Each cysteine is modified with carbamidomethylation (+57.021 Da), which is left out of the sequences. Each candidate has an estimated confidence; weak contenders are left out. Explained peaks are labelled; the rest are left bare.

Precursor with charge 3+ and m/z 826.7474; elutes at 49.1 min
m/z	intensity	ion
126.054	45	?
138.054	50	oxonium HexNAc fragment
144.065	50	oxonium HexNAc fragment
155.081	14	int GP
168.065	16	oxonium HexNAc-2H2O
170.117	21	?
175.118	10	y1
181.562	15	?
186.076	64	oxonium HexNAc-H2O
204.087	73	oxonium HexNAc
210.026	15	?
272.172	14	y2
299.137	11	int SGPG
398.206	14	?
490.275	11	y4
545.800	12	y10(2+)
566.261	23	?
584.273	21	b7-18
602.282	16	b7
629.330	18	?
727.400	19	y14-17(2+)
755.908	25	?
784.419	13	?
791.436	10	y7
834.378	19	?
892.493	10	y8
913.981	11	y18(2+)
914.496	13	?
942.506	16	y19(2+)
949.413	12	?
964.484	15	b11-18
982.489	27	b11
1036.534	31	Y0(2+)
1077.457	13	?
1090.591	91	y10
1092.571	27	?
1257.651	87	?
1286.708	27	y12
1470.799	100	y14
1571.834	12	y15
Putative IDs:
* TSGPGTTPSPVPTTSTIFAPR plus O-linked sugar of composition HexNAc2 (+406.159 Da), site not determined	probable

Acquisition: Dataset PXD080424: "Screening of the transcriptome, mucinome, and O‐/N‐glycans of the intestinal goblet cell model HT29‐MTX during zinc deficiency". The sample comes from Homo sapiens. Proteolysis was carried out with trypsin. Acquisition details: instrument Orbitrap Eclipse, fragmentation HCD.